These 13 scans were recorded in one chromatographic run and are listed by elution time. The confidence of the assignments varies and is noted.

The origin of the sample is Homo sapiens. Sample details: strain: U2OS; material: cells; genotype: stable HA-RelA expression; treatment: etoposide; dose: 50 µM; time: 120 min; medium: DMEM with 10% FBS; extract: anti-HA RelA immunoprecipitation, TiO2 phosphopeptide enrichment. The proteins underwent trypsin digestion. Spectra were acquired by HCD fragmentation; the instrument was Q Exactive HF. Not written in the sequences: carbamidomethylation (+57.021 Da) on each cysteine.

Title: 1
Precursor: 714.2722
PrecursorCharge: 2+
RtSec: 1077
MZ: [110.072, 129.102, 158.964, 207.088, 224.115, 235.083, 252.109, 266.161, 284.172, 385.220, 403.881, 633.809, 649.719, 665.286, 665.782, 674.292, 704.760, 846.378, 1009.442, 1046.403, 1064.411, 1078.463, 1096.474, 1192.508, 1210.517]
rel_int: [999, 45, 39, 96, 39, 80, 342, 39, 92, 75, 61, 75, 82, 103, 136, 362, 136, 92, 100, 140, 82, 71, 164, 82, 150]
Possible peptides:
#1 HNS[+79.9663]YTCEATHK [90%]
Molecular formula: C55H83N18O23PS
Calculated mass: 1426.5337 Da
Backbone bonds with an ion: 5 of 10
Observed mass: 1426.530 Da
Fragment matches:
110.07: H immonium
129.10: y1-H2O
224.12: a2
235.08: b2-NH3
252.11: b2
266.16: y2-H2O
284.17: y2
385.22: y3
665.29: p-H3PO4 2+
665.78: p-H3PO4 2+ isotope
846.38: y7
1009.44: y8
1046.40: b9-H3PO4
1078.46: y9-H3PO4
1192.51: y10-H3PO4

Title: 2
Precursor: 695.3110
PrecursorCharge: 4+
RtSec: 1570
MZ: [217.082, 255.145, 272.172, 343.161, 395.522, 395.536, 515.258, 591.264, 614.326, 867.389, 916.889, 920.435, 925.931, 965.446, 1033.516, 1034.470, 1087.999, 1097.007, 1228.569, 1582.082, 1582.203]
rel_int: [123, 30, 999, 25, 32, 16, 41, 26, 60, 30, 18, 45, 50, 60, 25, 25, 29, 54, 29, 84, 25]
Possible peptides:
#1 SESGTDLREHS[+79.9663]PSESEKEVVGADPR [40%]
#2 SES[+79.9663]GTDLREHSPSESEKEVVGADPR [10%]
#3 SESGT[+79.9663]DLREHSPSESEKEVVGADPR [5%]
The fragments leave the site open.
Observed mass: 2777.215 Da
Fragment matches for the first candidate:
217.08: b2
255.15: y2-NH3
272.17: y2
343.16: internal-VGAD
515.26: y5
591.26: b11-H3PO4 2+
614.33: y6

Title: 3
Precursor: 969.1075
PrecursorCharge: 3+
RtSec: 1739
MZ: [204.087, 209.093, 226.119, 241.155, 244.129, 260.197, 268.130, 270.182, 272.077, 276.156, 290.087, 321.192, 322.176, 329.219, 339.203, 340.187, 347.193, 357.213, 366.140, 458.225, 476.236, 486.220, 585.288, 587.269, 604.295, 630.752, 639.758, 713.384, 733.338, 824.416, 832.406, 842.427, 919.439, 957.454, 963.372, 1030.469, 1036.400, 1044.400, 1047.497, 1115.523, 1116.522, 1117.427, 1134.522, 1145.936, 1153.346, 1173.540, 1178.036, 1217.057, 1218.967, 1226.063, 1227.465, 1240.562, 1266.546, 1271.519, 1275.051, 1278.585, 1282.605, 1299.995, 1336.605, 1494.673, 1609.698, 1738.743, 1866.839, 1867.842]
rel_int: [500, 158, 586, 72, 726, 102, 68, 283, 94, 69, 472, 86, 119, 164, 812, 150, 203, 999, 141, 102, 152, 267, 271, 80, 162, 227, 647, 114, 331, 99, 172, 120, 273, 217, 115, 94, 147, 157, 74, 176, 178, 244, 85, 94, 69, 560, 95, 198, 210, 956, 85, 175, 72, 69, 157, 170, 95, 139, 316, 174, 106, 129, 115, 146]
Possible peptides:
#1 DKLPSTAEVKEDSAYGS[+79.9663]QSVEQEAEK [98%]
Molecular formula: C118H190N31O52P
Calculated mass: 2904.2914 Da
Backbone bonds with an ion: 13 of 25
Observed mass: 2904.301 Da
Fragment matches:
226.12: b2-H2O
244.13: b2
276.16: y2
329.22: a3
339.20: b3-H2O
340.19: b3-NH3
347.19: y3
357.21: b3
458.23: y4-H2O
476.24: y4
486.22: internal-VEQE
585.29: internal-PSTAEV
587.27: y5-NH3
604.30: y5
713.38: b7
733.34: y6
824.42: b8-H2O
832.41: y7
842.43: b8
919.44: y8
1030.47: y9-NH3
1047.50: y9
1116.52: y10-H3PO4
1173.54: y11-H3PO4
1226.06: y23-H3PO4 2+
1266.55: y23-NH3 2+
1271.52: y11
1275.05: y23 2+
1282.61: y24-H3PO4 2+
1336.61: y12-H3PO4
1494.67: y14-H3PO4
1609.70: y15-H3PO4
1738.74: y16-H3PO4
1866.84: y17-H3PO4
1867.84: y17-H3PO4 isotope

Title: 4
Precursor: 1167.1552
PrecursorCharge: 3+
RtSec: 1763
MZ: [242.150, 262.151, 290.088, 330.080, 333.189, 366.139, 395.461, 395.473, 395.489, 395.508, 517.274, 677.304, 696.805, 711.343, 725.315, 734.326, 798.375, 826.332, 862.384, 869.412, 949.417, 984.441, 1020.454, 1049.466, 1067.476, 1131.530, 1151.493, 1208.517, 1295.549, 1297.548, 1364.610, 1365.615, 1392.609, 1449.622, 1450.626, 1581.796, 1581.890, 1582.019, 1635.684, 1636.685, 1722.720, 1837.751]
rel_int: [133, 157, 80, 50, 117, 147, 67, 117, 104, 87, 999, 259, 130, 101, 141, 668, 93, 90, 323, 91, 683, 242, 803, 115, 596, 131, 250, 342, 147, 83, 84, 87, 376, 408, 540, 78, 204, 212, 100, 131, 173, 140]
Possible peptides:
#1 LQGTSSHSADT[+79.9663]PEASLDSGEGPSGMASQGCPSASR [95%]
Molecular formula: C134H216N43O61PS2
Calculated mass: 3498.4301 Da
Backbone bonds with an ion: 21 of 34
Observed mass: 3498.444 Da
Fragment matches:
242.15: b2
262.15: y2
333.19: y3
517.27: y5
677.30: y6
696.81: y14 2+
711.34: b7
725.32: y15 2+
734.33: y7
798.38: b8
862.38: y8
869.41: b9
949.42: y9
984.44: b10
1020.45: y10
1067.48: b11-H3PO4
1151.49: y11
1208.52: y12
1295.55: y13
1364.61: b14-H3PO4
1365.62: b14-H3PO4 isotope
1392.61: y14
1449.62: y15
1450.63: y15 isotope
1635.68: y17
1636.69: y17 isotope
1722.72: y18
1837.75: y19

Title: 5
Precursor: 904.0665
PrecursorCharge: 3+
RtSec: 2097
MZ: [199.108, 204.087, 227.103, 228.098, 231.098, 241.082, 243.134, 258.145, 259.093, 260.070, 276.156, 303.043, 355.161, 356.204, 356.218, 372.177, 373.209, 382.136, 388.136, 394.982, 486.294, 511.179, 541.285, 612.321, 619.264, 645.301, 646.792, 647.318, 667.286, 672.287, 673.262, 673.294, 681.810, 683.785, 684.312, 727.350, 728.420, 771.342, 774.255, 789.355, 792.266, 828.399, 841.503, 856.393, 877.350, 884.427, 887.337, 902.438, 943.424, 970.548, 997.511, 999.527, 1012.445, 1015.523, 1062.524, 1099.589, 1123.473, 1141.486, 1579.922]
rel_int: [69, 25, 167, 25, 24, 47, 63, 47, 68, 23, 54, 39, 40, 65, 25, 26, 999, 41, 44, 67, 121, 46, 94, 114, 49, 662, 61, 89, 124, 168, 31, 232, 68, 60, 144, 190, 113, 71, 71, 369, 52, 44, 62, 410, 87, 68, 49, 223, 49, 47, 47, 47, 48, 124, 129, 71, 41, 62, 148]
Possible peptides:
#1 RAQGQADESS[+79.9663]ENEEEEIELIPEK [95%]
Molecular formula: C107H173N30O50P
Calculated mass: 2709.1654 Da
Backbone bonds with an ion: 13 of 22
Observed mass: 2709.178 Da
Fragment matches:
258.15: y2-H2O
276.16: y2
356.20: b3
356.22: internal-IEL
372.18: internal-EEI
373.21: y3
388.14: internal-EEE
486.29: y4
541.29: b5
612.32: b6
727.35: b7
728.42: y6
828.40: a8
841.50: y7
856.39: b8
943.42: b9
970.55: y8
1012.45: b10-H3PO4
1099.59: y9
1141.49: b11-H3PO4

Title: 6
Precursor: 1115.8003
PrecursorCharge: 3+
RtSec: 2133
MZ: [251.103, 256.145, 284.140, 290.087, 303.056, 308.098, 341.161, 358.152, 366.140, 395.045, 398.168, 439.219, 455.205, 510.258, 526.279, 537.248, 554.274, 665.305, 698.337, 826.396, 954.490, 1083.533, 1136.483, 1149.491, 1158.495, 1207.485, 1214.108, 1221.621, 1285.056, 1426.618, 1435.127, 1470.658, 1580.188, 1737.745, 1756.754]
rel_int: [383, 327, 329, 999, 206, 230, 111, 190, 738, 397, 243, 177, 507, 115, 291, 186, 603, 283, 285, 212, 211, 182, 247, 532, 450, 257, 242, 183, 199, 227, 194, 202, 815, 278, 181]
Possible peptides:
#1 SYQPWGNVPDANYTS[+79.9663]DEEEEKQSTAYEK [55%]
#2 SYQPWGNVPDANYT[+79.9663]SDEEEEKQSTAYEK [35%]
The fragments leave the site open.
Observed mass: 3344.379 Da
Fragment matches for the first candidate:
251.10: b2
341.16: y6-NH3 2+
358.15: internal-WGN
398.17: internal-PDAN
439.22: y3
455.21: internal-PWGN
510.26: y4
554.27: internal-PWGNV
698.34: y6
826.40: y7
954.49: y8
1083.53: y9
1158.50: y20-H3PO4 2+
1207.49: y20 2+
1435.13: y25-H3PO4 2+
1470.66: y12

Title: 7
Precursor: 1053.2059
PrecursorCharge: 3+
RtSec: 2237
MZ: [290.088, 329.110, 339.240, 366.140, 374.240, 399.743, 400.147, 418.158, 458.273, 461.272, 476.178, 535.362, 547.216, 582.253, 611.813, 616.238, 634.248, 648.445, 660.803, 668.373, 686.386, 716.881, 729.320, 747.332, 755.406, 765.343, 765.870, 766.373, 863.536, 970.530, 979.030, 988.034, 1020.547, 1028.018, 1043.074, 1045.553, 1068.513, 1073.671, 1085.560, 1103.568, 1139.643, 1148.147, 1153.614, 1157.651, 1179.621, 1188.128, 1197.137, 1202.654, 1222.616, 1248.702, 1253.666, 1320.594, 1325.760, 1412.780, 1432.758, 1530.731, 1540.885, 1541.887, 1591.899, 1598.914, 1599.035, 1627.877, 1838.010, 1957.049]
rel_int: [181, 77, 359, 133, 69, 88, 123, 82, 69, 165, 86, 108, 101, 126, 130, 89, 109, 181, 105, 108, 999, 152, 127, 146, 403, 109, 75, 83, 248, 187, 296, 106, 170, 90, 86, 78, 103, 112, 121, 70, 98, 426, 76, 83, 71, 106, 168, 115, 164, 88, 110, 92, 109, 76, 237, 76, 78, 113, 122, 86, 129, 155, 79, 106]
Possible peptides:
#1 ASDGSFSLPLKPVISQPIHDSKS[+79.9663]PGASNLK [85%]
Molecular formula: C136H222N37O47P
Calculated mass: 3156.5856 Da
Backbone bonds with an ion: 12 of 29
Observed mass: 3156.596 Da
Fragment matches:
339.24: internal-PLK
374.24: y3
400.15: b5-H2O
418.16: b5
461.27: y4
535.36: internal-PLKPV
547.22: b6-H2O
611.81: y12-H3PO4 2+
634.25: b7-H2O
648.45: internal-PLKPVI
660.80: y12 2+
668.37: y7-H2O
686.39: y7
716.88: y14-H3PO4 2+
747.33: b8-H2O
755.41: y8-H3PO4
765.34: b8
765.87: y14 2+
766.37: y14 2+ isotope
970.53: y10-H3PO4
979.03: b19-H2O 2+
988.03: b19 2+
1020.55: p-H3PO4 3+
1028.02: y19 2+
1043.07: y20-H3PO4 2+
1045.55: b20 2+
1068.51: y10
1085.56: b11-H2O
1103.57: b11
1148.15: y22-H3PO4 2+
1188.13: y22-H2O 2+
1197.14: y22 2+
1222.62: y12-H3PO4
1253.67: y23 2+
1320.59: y12
1412.78: b14
1432.76: y14-H3PO4
1530.73: y14
1627.88: b16
1838.01: b18
1957.05: b19-H2O

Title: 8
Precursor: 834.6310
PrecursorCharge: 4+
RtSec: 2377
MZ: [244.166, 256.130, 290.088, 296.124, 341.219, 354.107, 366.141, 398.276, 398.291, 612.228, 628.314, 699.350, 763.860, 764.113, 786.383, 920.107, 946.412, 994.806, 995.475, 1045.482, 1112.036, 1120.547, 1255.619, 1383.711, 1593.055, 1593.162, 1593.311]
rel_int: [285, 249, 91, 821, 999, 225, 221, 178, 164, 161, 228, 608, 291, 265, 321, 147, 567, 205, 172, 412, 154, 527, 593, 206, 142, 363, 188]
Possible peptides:
#1 SVS[+79.9663]PESNDSISEELNHFKPIVCSPCTPPK [75%]
#2 S[+79.9663]VSPESNDSISEELNHFKPIVCSPCTPPK [15%]
The fragments leave the site open.
Observed mass: 3334.495 Da
Fragment matches for the first candidate:
244.17: y2
256.13: b3-H3PO4
341.22: y3
354.11: b3
628.31: y11 2+
699.35: y6
786.38: y7
946.41: y8
994.81: y26 3+
1045.48: y9
1112.04: y19-NH3 2+
1120.55: y19 2+
1255.62: y11
1383.71: y12

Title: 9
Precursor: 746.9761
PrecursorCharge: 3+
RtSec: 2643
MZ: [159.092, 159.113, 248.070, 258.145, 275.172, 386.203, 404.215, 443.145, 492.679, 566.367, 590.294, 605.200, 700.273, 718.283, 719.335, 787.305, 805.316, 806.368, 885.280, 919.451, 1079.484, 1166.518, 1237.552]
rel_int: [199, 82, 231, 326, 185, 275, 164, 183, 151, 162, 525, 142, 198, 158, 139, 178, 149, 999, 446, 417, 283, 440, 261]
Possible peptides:
#1 SNSCS[+79.9663]SISVASCISEWEQK [25%]
#2 S[+79.9663]NSCSSISVASCISEWEQK [25%]
#3 SNS[+79.9663]CSSISVASCISEWEQK [25%]
#4 SNSCSS[+79.9663]ISVASCISEWEQK [20%]
The fragments leave the site open.
Observed mass: 2237.906 Da
Fragment matches for the first candidate:
159.09: W immonium
248.07: internal-SC
258.15: y2-NH3
275.17: y2
386.20: y3-H2O
404.22: y3
590.29: y4
605.20: b6-H3PO4
718.28: b7-H3PO4
719.34: y5
805.32: b8-H3PO4
806.37: y6
885.28: b8-H2O
919.45: y7
1079.48: y8
1166.52: y9
1237.55: y10

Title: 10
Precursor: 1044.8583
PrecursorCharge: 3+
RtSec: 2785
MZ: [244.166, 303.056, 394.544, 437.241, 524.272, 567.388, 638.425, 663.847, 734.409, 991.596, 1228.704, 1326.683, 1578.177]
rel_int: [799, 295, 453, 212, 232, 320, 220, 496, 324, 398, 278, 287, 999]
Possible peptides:
#1 VSASAEGVQEDPPELSPIPAS[+79.9663]PGQAAPLLPK [60%]
Observed mass: 3131.553 Da
Fragment matches:
244.17: y2
437.24: internal-PPEL
524.27: internal-PPELS
567.39: y5
638.43: y6
663.85: y13 2+
991.60: y10
1228.70: y13-H3PO4
1326.68: y13

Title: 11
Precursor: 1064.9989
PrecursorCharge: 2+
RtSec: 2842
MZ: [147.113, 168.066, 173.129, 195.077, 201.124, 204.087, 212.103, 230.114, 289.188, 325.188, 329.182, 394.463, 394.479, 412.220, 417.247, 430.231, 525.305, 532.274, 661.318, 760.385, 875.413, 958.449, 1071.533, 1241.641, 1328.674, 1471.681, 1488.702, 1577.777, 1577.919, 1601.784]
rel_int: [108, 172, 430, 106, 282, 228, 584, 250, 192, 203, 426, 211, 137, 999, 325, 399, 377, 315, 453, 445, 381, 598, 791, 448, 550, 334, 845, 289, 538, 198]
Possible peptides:
#1 SIQTICSGLLT[+79.9663]DVEDQAAK [99%]
Molecular formula: C85H146N23O36PS
Calculated mass: 2127.9759 Da
Backbone bonds with an ion: 10 of 18
Observed mass: 2127.983 Da
Fragment matches:
147.11: y1
173.13: a2
201.12: b2
212.10: internal-QT-H2O
230.11: internal-QT
289.19: y3
329.18: b3
412.22: b4-H2O
417.25: y4
430.23: b4
525.31: b5-H2O
532.27: y5
661.32: y6
760.39: y7
875.41: y8
958.45: y9-H3PO4
1071.53: y10-H3PO4
1241.64: y12-H3PO4
1328.67: y13-H3PO4
1488.70: y14-H3PO4
1601.78: y15-H3PO4

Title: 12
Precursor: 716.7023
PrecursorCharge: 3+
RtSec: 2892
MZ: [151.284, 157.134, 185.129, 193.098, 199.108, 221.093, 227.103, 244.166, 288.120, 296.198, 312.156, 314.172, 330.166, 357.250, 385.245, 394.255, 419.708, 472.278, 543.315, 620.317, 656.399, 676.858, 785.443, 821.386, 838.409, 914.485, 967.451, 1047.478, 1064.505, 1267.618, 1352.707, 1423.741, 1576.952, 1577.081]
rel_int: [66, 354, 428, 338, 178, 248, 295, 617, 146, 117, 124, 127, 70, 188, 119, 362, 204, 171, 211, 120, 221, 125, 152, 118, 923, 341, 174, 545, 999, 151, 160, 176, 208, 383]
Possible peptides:
#1 LAESLLALS[+79.9663]QQEELADLPK [99%]
Molecular formula: C91H155N22O35P
Calculated mass: 2147.0763 Da
Backbone bonds with an ion: 9 of 18
Observed mass: 2147.085 Da
Fragment matches:
157.13: a2
185.13: b2
244.17: y2
288.12: internal-AES
312.16: internal-ESL-H2O
314.17: b3
330.17: internal-ESL
357.25: y3
385.25: internal-SLLA
472.28: y4
543.32: y5
620.32: y11-H3PO4 2+
656.40: y6
676.86: y12-H3PO4 2+
785.44: y7
914.49: y8
1352.71: y12-H3PO4
1423.74: y13-H3PO4

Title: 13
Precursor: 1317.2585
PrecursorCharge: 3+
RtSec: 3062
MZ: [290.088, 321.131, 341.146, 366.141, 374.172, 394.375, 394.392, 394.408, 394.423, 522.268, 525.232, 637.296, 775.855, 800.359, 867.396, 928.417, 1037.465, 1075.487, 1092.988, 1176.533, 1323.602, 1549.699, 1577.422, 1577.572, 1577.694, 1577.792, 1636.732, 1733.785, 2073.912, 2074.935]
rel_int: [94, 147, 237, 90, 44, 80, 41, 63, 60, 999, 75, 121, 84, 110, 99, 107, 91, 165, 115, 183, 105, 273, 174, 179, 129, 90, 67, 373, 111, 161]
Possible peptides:
#1 NLELS[+79.9663]PEGEEQESLLQPDQPSPEFTFQYDPSYR [80%]
#2 NLELSPEGEEQES[+79.9663]LLQPDQPSPEFTFQYDPSYR [10%]
The fragments leave the site open.
Observed mass: 3948.754 Da
Fragment matches for the first candidate:
341.15: internal-QPD
374.17: internal-PEF
522.27: y4
525.23: internal-EFTF
637.30: y5
800.36: y6
867.40: y14 2+
928.42: y7
1037.47: y17 2+
1075.49: y8
1092.99: y18-NH3 2+
1176.53: y9
1323.60: y10
1549.70: y12
1636.73: y13
1733.79: y14
2073.91: y17